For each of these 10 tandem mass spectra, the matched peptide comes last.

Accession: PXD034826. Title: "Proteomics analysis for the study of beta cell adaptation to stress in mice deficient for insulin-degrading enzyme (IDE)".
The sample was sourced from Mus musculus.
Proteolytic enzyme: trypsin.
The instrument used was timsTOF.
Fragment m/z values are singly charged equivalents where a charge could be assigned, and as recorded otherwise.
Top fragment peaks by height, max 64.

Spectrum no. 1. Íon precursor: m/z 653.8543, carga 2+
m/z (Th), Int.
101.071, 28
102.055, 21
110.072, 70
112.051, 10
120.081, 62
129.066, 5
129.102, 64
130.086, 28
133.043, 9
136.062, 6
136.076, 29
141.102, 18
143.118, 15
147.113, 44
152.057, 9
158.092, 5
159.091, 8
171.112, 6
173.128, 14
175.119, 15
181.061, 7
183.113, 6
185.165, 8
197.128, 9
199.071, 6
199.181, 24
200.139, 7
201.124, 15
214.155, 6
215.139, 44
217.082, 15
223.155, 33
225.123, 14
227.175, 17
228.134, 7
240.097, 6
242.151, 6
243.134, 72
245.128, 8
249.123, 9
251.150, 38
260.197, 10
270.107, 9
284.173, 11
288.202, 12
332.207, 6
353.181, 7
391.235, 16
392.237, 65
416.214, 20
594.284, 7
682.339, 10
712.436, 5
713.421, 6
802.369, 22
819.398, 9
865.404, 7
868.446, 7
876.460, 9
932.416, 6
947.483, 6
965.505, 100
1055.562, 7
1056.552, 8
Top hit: ELVPGDLEAVHK, probability 0.90
Calculated monoisotopic mass: 1305.6929 Da; Share of listed intensity explained: 41%; Cleavages seen: 5 of 11; Source protein: Solute carrier family 38 member 10 (Slc38a10, Q5I012); Position in protein: 846-857; Protein's organism: Mus musculus; Stretches of unproven order: E1-L2, G5-V10
Fragment assignments: 965.505 -> y9; 243.134 -> b2; 110.072 -> imm H; 129.102 -> y1-H2O; 215.139 -> a2; 147.113 -> y1; 130.086 -> y1-NH3; 102.055 -> a1; 225.123 -> b2-H2O; 284.173 -> y2; 270.107 -> internal-PGD; 868.446 -> y8

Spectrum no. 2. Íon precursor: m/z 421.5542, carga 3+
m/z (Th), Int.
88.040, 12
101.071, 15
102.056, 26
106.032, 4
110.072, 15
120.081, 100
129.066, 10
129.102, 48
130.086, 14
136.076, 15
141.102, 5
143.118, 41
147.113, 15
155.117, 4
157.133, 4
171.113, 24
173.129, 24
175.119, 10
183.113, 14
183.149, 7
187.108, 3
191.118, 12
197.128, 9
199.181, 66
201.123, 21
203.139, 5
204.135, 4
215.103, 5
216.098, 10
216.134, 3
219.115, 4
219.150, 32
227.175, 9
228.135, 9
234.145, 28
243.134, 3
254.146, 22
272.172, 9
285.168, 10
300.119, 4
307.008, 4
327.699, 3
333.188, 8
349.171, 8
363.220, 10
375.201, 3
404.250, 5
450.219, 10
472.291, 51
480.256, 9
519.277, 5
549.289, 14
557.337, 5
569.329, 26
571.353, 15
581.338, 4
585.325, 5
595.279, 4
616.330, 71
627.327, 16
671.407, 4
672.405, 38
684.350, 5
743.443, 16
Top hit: DKLDLEVTDSK, probability 0.90
Calculated monoisotopic mass: 1261.6402 Da; Share of listed intensity explained: 18%; Cleavages seen: 6 of 10; Source protein: General vesicular transport factor p115 (Uso1, Q9Z1Z0); Position in protein: 893-903; Protein's organism: Mus musculus; Stretches of unproven order: D1-L5
Fragment assignments: 129.102 -> y1-H2O; 234.145 -> y2; 102.056 -> imm E; 147.113 -> y1; 130.086 -> y1-NH3; 549.289 -> y5; 88.040 -> a1; 450.219 -> y4; 349.171 -> y3; 585.325 -> b5; 216.134 -> a2

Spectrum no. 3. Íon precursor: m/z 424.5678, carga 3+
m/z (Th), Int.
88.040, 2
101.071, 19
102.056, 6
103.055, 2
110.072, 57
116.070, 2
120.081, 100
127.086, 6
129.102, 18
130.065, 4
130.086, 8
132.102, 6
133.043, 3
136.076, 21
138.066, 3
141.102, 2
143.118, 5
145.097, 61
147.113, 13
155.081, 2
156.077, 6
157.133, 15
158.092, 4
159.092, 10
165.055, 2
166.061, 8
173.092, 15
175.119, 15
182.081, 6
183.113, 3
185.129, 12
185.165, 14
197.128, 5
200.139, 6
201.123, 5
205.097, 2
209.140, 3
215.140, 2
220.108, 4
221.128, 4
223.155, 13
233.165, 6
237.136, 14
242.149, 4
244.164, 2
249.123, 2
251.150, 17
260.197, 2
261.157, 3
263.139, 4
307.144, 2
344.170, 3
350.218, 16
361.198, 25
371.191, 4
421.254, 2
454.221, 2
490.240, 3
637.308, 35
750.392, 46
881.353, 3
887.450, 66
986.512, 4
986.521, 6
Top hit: TAIVHLFEWR, probability 0.99
Calculated monoisotopic mass: 1270.6822 Da; Share of listed intensity explained: 73%; Cleavages seen: 8 of 9; Stretches of unproven order: T1-A2
Fragment assignments: 120.081 -> imm F; 887.450 -> y6; 145.097 -> a2; 110.072 -> imm H; 750.392 -> y5; 637.308 -> y4; 361.198 -> y2; 251.150 -> internal-HL; 350.218 -> internal-IVH; 175.119 -> y1; 173.092 -> b2; 157.133 -> internal-AI-CO; 237.136 -> internal-VH; 223.155 -> internal-HL-CO; 185.129 -> internal-AI; 159.092 -> imm W; 233.165 -> internal-LF-CO; 102.056 -> imm E; 986.521 -> y7; 158.092 -> y1-NH3; 209.140 -> internal-VH-CO; 261.157 -> internal-LF; 490.240 -> y3; 344.170 -> y2-NH3; 421.254 -> internal-AIVH; 155.081 -> b2-H2O

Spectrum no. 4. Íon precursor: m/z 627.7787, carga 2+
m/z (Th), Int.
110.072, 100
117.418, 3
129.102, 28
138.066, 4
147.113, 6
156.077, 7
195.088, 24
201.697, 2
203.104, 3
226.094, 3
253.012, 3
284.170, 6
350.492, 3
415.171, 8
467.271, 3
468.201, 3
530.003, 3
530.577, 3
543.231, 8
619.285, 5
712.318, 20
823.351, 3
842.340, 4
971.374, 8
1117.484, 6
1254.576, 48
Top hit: HGGYQPSDEHK, probability 0.99
Calculated monoisotopic mass: 1253.5425 Da; Share of listed intensity explained: 70%; Cleavages seen: 7 of 10; Source protein: Creatine kinase B-type (Ckb, Q04447); Position in protein: 97-107; Protein's organism: Mus musculus; Stretches of unproven order: G3-Y4, P6-D8
Fragment assignments: 110.072 -> imm H; 129.102 -> y1-H2O; 195.088 -> b2; 712.318 -> y6; 415.171 -> b4; 543.231 -> b5; 971.374 -> b9; 1117.484 -> y10; 147.113 -> y1; 284.170 -> y2; 842.340 -> b8; 823.351 -> y7-NH3

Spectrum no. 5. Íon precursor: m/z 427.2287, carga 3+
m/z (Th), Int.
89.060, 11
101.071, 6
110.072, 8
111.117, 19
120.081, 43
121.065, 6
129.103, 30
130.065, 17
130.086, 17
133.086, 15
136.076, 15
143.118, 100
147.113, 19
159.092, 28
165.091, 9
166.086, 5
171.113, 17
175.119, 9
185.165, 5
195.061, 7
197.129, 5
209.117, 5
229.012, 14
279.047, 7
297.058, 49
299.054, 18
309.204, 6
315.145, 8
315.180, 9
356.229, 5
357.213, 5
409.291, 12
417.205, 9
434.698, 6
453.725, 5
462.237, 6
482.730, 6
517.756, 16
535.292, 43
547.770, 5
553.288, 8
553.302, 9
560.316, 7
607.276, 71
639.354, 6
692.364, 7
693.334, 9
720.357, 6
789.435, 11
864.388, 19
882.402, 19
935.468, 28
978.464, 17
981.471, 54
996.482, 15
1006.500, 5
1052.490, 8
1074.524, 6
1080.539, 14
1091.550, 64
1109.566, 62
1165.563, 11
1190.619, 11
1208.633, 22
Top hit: LGLEFLVSDMR, probability 0.95
Calculated monoisotopic mass: 1278.6642 Da; Share of listed intensity explained: 29%; Cleavages seen: 3 of 10; Source protein: Pleckstrin and Sec7 domain containing 3 (Psd3, A0A1D5RLM2); Position in protein: 262-272; Protein's organism: Mus musculus; Stretches of unproven order: L1-G2, E4-M10
Fragment assignments: 143.118 -> a2; 1091.550 -> y9-H2O; 1109.566 -> y9; 120.081 -> imm F; 171.113 -> b2; 978.464 -> y8-H2O; 996.482 -> y8; 175.119 -> y1

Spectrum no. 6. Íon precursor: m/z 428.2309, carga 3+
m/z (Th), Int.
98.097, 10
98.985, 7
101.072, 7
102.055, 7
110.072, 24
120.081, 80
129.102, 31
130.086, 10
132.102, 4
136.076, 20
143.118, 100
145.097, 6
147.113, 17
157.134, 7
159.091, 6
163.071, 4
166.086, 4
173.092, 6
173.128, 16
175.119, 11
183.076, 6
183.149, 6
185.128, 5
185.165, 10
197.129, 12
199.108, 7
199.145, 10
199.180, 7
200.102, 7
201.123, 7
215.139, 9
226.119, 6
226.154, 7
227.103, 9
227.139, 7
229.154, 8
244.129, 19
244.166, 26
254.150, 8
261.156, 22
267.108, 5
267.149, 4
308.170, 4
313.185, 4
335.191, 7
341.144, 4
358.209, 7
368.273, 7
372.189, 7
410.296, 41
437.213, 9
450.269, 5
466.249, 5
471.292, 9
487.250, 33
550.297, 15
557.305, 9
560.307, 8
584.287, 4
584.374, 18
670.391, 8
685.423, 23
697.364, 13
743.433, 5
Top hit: GIHELFVPENK, probability 0.99
Calculated monoisotopic mass: 1281.6717 Da; Share of listed intensity explained: 52%; Cleavages seen: 7 of 10; Stretches of unproven order: G1-H3, P8-E9
Fragment assignments: 143.118 -> a2; 120.081 -> imm F; 487.250 -> y4; 129.102 -> y1-H2O; 110.072 -> imm H; 261.156 -> y2; 244.129 -> y4^2; 147.113 -> y1; 550.297 -> b5; 697.364 -> b6; 197.129 -> internal-VP; 130.086 -> y1-NH3; 437.213 -> b4; 227.103 -> internal-PE; 199.108 -> internal-PE-CO; 102.055 -> imm E; 372.189 -> y3-H2O; 267.108 -> internal-HE; 341.144 -> internal-PEN; 308.170 -> b3

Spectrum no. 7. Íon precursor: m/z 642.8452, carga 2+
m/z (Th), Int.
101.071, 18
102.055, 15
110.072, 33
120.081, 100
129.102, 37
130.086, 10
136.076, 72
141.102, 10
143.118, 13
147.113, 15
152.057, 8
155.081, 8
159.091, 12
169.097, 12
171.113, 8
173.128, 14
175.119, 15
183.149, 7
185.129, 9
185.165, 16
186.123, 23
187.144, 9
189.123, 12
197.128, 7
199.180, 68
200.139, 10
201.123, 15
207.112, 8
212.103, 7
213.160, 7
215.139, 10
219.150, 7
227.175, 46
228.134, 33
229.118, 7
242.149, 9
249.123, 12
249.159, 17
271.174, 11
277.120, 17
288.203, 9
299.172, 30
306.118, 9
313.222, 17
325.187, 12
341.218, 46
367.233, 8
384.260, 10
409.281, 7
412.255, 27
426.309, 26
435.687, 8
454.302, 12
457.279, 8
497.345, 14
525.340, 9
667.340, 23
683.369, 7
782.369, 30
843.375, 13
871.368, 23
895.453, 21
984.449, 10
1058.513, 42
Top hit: ILYLDYSEIR, probability 0.99
Calculated monoisotopic mass: 1283.6762 Da; Share of listed intensity explained: 30%; Cleavages seen: 6 of 9; Source protein: Extended synaptotagmin-1 (Esyt1, Q3U7R1); Position in protein: 585-594; Protein's organism: Mus musculus; Stretches of unproven order: Y6-E8
Fragment assignments: 136.076 -> imm Y; 199.180 -> a2; 227.175 -> b2; 1058.513 -> y8; 782.369 -> y6; 667.340 -> y5; 895.453 -> y7; 175.119 -> y1; 102.055 -> imm E; 271.174 -> y2-NH3; 288.203 -> y2

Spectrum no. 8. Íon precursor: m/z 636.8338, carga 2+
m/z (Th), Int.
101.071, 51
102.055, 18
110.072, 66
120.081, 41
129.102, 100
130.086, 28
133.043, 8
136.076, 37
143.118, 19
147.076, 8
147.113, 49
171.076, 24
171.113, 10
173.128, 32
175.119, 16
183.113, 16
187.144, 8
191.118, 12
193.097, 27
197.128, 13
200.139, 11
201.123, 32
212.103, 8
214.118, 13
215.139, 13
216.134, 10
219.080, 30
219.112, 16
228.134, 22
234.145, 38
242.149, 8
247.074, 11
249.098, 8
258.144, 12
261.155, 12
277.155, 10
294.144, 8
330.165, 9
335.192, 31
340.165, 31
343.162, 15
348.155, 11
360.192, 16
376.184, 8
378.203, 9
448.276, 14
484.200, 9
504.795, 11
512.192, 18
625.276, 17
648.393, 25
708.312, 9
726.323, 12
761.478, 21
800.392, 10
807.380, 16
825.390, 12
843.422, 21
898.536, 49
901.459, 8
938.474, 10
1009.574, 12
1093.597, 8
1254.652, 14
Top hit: DMQHLTVLTSK, probability 0.99
Calculated monoisotopic mass: 1271.6544 Da; Share of listed intensity explained: 51%; Cleavages seen: 9 of 10; Source protein: Neuroendocrine convertase 2 (Pcsk2, P21661); Position in protein: 407-417; Protein's organism: Mus musculus; Stretches of unproven order: D1-M2
Fragment assignments: 129.102 -> y1-H2O; 110.072 -> imm H; 101.071 -> imm Q; 147.113 -> y1; 898.536 -> y8; 234.145 -> y2; 335.192 -> y3; 219.080 -> a2; 130.086 -> y1-NH3; 648.393 -> y6; 761.478 -> y7; 512.192 -> b4; 625.276 -> b5; 807.380 -> b7-H2O; 448.276 -> y4; 825.390 -> b7; 1009.574 -> y9-NH3; 726.323 -> b6; 504.795 -> y9-H2O^2; 247.074 -> b2; 216.134 -> y2-H2O; 938.474 -> b8; 708.312 -> b6-H2O; 484.200 -> a4

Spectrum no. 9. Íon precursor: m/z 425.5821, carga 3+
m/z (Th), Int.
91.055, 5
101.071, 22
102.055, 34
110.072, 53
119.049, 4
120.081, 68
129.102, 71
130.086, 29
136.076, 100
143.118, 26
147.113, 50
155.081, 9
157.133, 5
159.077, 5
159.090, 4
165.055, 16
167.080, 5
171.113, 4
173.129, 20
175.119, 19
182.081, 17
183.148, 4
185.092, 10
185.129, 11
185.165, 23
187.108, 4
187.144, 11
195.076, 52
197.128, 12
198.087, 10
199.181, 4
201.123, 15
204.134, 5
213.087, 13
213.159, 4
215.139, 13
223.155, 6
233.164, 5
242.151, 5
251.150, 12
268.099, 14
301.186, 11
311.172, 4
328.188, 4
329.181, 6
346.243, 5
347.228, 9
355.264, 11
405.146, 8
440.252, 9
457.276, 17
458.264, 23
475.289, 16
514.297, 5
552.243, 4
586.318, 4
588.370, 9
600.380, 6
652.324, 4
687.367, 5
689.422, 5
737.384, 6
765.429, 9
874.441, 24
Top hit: KSLQETIQSLK, probability 0.99
Calculated monoisotopic mass: 1273.7242 Da; Share of listed intensity explained: 30%; Cleavages seen: 6 of 10; Source protein: Transmembrane protein 214 (Tmem214, Q8BM55); Position in protein: 434-444; Protein's organism: Mus musculus; Stretches of unproven order: K1-Q4, S9-L10
Fragment assignments: 129.102 -> y1-H2O; 147.113 -> y1; 102.055 -> imm E; 130.086 -> y1-NH3; 458.264 -> y4-NH3; 101.071 -> imm Q; 457.276 -> b4; 475.289 -> y4; 347.228 -> y3; 440.252 -> b4-NH3; 588.370 -> y5; 687.367 -> b6; 689.422 -> y6; 586.318 -> b5

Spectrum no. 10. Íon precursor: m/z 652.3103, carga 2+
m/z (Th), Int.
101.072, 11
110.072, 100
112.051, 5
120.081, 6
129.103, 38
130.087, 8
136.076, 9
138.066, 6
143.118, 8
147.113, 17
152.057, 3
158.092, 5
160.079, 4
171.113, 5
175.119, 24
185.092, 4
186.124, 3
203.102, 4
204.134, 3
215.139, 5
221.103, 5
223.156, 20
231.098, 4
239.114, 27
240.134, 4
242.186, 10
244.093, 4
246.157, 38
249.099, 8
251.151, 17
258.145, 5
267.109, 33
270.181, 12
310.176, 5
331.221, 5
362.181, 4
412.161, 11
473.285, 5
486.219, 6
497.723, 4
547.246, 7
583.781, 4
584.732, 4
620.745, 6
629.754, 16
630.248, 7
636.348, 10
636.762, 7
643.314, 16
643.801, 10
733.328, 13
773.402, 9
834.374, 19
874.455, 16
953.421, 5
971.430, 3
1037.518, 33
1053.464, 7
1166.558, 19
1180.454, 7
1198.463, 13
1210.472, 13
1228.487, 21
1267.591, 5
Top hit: HLEFSHDQYK, probability 0.90
Calculated monoisotopic mass: 1302.5993 Da; Share of listed intensity explained: 36%; Cleavages seen: 4 of 9; Source protein: N-acetylneuraminate-9-phosphate synthase (Nans, Q99J77); Position in protein: 87-96; Protein's organism: Mus musculus; Stretches of unproven order: E3-Q8
Fragment assignments: 110.072 -> imm H; 129.103 -> y1-H2O; 223.156 -> a2; 1166.558 -> y9; 147.113 -> y1; 251.151 -> b2; 101.072 -> imm Q; 643.801 -> parent-NH3^2; 136.076 -> imm Y; 130.087 -> y1-NH3; 1053.464 -> y8; 120.081 -> imm F; 310.176 -> y2; 497.723 -> b8^2; 583.781 -> y9^2; 362.181 -> b3-H2O